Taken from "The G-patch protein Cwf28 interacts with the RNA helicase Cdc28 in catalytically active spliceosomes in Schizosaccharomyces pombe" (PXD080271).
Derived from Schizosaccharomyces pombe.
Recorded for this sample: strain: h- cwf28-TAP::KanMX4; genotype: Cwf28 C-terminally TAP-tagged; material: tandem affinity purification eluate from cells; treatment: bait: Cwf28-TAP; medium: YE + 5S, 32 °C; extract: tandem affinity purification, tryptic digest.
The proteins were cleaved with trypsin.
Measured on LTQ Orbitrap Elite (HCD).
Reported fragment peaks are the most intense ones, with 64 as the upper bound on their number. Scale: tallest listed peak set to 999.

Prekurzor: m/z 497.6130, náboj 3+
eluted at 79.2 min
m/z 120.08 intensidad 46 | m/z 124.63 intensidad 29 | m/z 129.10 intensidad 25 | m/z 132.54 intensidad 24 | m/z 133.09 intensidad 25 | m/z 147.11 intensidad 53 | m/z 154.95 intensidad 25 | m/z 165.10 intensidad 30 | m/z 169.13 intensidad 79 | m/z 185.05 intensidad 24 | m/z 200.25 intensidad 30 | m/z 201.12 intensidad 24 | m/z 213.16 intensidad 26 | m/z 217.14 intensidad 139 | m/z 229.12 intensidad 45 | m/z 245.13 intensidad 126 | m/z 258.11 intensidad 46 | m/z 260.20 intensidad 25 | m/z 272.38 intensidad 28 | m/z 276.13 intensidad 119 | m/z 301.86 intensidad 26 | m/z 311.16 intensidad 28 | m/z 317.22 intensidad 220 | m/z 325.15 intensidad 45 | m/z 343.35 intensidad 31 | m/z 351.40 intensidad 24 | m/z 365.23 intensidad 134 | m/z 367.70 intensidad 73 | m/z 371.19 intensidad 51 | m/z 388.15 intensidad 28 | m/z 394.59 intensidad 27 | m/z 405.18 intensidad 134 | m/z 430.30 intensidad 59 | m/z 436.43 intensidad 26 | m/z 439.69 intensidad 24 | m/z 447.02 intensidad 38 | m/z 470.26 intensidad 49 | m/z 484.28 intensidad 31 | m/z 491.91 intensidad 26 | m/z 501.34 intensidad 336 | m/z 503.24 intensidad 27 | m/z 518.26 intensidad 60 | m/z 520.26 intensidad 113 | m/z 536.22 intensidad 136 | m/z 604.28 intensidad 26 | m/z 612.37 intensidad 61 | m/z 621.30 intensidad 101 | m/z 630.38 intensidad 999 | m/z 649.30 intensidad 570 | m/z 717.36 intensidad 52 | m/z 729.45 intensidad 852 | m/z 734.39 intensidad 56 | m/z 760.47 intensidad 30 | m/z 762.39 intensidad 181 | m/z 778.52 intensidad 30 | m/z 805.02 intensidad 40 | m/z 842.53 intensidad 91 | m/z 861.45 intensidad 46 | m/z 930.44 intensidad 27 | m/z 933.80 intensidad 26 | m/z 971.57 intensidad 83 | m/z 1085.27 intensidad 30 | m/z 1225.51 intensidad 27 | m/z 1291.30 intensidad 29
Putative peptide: IMFQEIVEALGLK, secure, 99%
Mods: none
Formula: C69H115N15O19S
Calculated mass: 1489.8214 Da
Precursor mass error: -2.9 ppm
Measured neutral mass: 1489.817 Da
Marked peaks: 630.38: y6, 729.45: y7, 649.30: b5, 501.34: y5, 317.22: y3, 762.39: b6, 217.14: a2, 536.22: internal MFQE, 365.23: y7++, 405.18: internal FQE, 245.13: b2, 276.13: internal FQ, 520.26: b4, 621.30: a5, 842.53: y8, 971.57: y9, 612.37: y6-H2O, 518.26: internal FQEI, 430.30: y4, 734.39: a6, 147.11: y1, 470.26: internal QEIV, 258.11: internal QE, 120.08: imm F, 861.45: b7, 229.12: internal VE, 213.16: internal IV, 260.20: y2, 129.10: y1-H2O, 201.12: internal VE-CO